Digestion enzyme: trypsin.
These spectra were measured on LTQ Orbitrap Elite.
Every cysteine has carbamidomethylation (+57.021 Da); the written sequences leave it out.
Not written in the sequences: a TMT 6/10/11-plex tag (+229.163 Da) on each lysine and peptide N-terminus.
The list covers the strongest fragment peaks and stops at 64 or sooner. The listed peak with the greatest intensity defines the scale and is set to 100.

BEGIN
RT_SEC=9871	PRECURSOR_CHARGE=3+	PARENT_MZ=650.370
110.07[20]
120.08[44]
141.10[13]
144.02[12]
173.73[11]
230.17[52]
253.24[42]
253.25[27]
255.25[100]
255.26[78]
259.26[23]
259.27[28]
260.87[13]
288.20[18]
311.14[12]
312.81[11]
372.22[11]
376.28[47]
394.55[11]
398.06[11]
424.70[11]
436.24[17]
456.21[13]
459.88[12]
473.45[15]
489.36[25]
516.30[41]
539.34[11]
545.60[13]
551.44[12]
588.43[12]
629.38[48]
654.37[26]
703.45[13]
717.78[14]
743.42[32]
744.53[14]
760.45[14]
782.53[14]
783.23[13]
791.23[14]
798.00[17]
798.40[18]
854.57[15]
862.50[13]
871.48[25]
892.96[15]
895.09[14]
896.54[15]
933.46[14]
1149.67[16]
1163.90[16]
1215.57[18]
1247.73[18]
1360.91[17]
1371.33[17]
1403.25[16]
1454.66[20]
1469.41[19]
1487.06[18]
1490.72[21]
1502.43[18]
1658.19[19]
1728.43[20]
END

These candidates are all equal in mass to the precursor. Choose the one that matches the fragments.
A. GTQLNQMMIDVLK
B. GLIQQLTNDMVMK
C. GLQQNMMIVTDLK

Answer: A

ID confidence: 0.99
Ion assignments: whole tag 230.17, y1 376.28, y2 489.36, b3 516.30, y3 588.43, b4 629.38, y4 703.45, b5 743.42, b6 871.48